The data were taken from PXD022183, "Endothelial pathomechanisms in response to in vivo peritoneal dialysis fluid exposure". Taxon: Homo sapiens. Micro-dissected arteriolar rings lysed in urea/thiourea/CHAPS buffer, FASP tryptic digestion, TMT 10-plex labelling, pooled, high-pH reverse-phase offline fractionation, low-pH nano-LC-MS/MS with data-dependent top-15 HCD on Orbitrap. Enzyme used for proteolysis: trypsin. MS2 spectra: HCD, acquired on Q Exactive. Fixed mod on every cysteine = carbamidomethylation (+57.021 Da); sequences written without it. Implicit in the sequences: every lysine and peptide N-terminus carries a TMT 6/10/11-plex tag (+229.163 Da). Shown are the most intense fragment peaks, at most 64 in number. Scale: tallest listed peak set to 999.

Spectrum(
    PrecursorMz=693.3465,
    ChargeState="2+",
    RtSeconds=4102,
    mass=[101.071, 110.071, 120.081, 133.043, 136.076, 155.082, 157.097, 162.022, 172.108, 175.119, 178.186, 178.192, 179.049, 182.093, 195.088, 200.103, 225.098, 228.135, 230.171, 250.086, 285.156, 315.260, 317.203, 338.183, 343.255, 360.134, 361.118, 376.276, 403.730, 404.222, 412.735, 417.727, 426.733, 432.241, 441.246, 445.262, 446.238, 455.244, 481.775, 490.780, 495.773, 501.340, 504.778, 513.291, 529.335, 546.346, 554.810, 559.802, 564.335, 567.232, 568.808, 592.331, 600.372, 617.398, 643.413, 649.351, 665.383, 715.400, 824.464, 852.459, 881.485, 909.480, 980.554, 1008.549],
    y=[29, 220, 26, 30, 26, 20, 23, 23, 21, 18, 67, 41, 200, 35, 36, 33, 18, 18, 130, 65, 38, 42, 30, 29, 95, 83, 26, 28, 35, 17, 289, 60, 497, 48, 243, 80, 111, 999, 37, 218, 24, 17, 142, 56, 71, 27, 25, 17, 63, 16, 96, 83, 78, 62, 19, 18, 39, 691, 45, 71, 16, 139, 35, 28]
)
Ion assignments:
- y1, 179.049
- y2, 250.086
- b1, 343.255
- b2, 529.335
- b3, 600.372
- b4, 715.400
- b5, 852.459
- b5++, 426.733
- b6, 909.480
- b6++, 455.244
- b7, 1008.549
- b7++, 504.778
- b8++, 568.808
- y3-H2O, 360.134
- y3-NH3, 361.118
- b5-H2O++, 417.727
- b6-H2O++, 446.238
- b7-H2O++, 495.773
- b8-H2O++, 559.802
- a1, 315.260
- a2, 501.340
- a5, 824.464
- a6, 881.485
- a7, 980.554
- int(GV), 157.097
- int(QA-CO), 172.108
- int(HG), 195.088
- int(QA), 200.103
- int(VQ), 228.135
- int(GVQ), 285.156
- Imm-Q, 101.071
- Imm-H, 110.071
- Imm-C(cam), 133.043
- tag ion, 230.171
Sequence: LWADHGVQAC (confidence 99%)
Elemental formula: C58[13C]4H93N16[15N]O17S
Monoisotopic mass: 1384.6761 Da
Error: +1.7 ppm
Bonds covered: 9 of 9
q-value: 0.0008
Source protein: Guanine nucleotide-binding protein G(i) subunit alpha-2 (GNAI2, P04899)
Location: 131-140
Taxon: Homo sapiens
Order taken from the database: none